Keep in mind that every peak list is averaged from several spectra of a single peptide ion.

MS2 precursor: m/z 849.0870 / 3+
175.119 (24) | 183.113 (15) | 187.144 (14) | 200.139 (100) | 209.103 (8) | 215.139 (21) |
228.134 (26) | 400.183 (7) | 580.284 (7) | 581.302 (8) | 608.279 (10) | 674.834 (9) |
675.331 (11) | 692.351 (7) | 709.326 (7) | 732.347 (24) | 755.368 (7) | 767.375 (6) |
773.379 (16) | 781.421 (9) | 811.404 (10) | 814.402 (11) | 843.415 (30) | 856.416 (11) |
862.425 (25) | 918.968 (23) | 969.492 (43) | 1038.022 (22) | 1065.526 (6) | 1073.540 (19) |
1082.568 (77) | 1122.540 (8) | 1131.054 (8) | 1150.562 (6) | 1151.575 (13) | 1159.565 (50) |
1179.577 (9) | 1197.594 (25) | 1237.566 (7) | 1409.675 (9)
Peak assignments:
| m/z | ion |
|---|---|
| 175.119 | y1 |
| 187.144 | internal-TI-28 |
| 200.139 | a2 |
| 209.103 | internal-AH |
| 215.139 | internal-TI |
| 228.134 | b2 |
| 400.183 | b4 |
| 580.284 | a6 |
| 581.302 | y5 |
| 608.279 | b6 |
| 674.834 | b13^2 |
| 675.331 | b13^2 M+1 |
| 709.326 | b7 |
| 732.347 | b14^2 |
| 773.379 | y22^3 |
| 781.421 | y7 |
| 843.415 | prec-17^3 |
| 862.425 | y16^2 |
| 918.968 | y17^2 |
| 969.492 | y18^2 |
| 1038.022 | y19^2 |
| 1073.540 | y20^2 |
| 1082.568 | y10 |
| 1122.540 | y21-17^2 |
| 1131.054 | y21^2 |
| 1150.562 | y22-18^2 |
| 1159.565 | y22^2 |
| 1179.577 | y11-18 |
| 1197.594 | y11 |
| 1409.675 | y13 |
Interpretation: NIGDAHTIGTRPDN[+0.9840]GMLSLGVSYR
Conf.: 99%
Not ruled out: -
Calculated mass: 2544.2391 Da | Protein: Outer membrane protein A (ompA, P0A910) | Order not fixed by the main ion series: N1-I2, G9-R11, P12-D13, G15-L17, S18-L19, G20-Y23

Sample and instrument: Sample species: Escherichia coli. Tandem mass spectra were obtained by HCD.